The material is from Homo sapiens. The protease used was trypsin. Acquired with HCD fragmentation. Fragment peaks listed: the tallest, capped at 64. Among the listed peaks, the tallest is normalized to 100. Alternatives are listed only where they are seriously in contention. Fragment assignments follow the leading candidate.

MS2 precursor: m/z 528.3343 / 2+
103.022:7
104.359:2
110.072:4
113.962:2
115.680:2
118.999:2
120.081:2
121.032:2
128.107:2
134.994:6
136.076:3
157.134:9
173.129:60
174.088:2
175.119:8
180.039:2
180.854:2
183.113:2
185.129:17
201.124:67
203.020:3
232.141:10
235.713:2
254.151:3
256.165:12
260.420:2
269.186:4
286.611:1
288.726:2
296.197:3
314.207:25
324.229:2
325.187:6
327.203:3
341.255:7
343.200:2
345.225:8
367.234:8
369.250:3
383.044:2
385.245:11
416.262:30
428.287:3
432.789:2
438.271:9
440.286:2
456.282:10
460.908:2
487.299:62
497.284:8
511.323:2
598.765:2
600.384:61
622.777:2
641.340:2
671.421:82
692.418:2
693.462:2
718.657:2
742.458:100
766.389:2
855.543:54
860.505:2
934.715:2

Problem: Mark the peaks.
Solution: y1 (175.119) | y2 (232.141) | y3 (345.225) | y4 (416.262) | y5 (487.299) | y6 (600.384) | y7 (671.421) | y8 (742.458) | y9 (855.543) | b2 (201.124) | b3 (314.207) | b4 (385.245) | b5 (456.282) | b2-H2O (183.113) | b3-H2O (296.197) | b4-H2O (367.234) | b5-H2O (438.271) | a2 (173.129) | a5 (428.287) | int(LA-CO) (157.134) | int(LA) (185.129) | int(LAA) (256.165) | int(AALA) (327.203) | int(LLAA) (369.250)

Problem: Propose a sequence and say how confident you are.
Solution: SLLAALAALGR, probability 99%

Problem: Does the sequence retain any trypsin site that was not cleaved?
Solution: No site was missed.

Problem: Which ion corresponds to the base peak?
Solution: The annotation at m/z 742.458 is y8, which stands for the last 8 residues (AALAALGR), charge 1+.